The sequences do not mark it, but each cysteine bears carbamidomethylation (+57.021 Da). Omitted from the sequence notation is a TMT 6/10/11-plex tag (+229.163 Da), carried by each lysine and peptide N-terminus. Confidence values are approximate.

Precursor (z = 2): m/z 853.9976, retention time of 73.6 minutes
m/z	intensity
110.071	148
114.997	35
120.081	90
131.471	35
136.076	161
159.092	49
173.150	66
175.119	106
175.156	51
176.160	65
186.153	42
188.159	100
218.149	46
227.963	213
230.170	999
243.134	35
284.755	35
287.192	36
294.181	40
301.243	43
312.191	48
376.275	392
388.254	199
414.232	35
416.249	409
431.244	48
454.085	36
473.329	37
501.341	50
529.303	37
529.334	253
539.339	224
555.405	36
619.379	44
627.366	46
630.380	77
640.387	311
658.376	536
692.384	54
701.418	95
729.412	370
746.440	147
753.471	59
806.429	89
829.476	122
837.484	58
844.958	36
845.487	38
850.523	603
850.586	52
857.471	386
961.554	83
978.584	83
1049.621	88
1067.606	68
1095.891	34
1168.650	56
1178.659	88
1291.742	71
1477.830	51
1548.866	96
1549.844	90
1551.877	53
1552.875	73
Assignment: WLEAQPITYK
Confidence: 99%
Modifications: only the fixed ones; Formula: C76[13C]8H129N15[15N]2O20; Calculated mass: 1705.9809 Da; Matched intensity: 73%; Bonds covered: 9 of 9; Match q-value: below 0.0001; Measured neutral mass: 1705.981 Da; Stretches of unproven order: none
Assignments:
110.071	148	?
114.997	35	?
120.081	90	?
131.471	35	?
136.076	161	imm. Y
159.092	49	imm. W
173.150	66	?
175.119	106	?
175.156	51	?
176.160	65	?
186.153	42	?
188.159	100	?
218.149	46	?
227.963	213	?
230.170	999	whole tag
243.134	35	LE internal
284.755	35	?
287.192	36	?
294.181	40	PIT-H2O internal
301.243	43	?
312.191	48	PIT internal
376.275	392	y1
388.254	199	a1
414.232	35	?
416.249	409	b1
431.244	48	?
454.085	36	?
473.329	37	?
501.341	50	a2
529.303	37	?
529.334	253	b2
539.339	224	y2
555.405	36	?
619.379	44	?
627.366	46	?
630.380	77	a3
640.387	311	y3
658.376	536	b3
692.384	54	?
701.418	95	a4
729.412	370	b4
746.440	147	?
753.471	59	y4
806.429	89	?
829.476	122	a5
837.484	58	?
844.958	36	?
845.487	38	parent-NH3²⁺
850.523	603	y5
850.586	52	?
857.471	386	b5
961.554	83	y6-NH3
978.584	83	y6
1049.621	88	y7
1067.606	68	b7
1095.891	34	?
1168.650	56	b8
1178.659	88	y8
1291.742	71	y9
1477.830	51	?
1548.866	96	?
1549.844	90	?
1551.877	53	?
1552.875	73	?

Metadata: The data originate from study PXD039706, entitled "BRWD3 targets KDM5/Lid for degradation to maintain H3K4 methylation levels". Sample origin: Drosophila melanogaster. Recorded for this sample: material: embryos; time: 18-24 h after egg laying; extract: anti-HA immunoprecipitation; mixed conditions: BRWD3-HA IP and Oregon-R control IP, 3 replicates each. Proteins were cut into peptides with trypsin. Mass spectrometer: Orbitrap Fusion. Fragmentation method: HCD.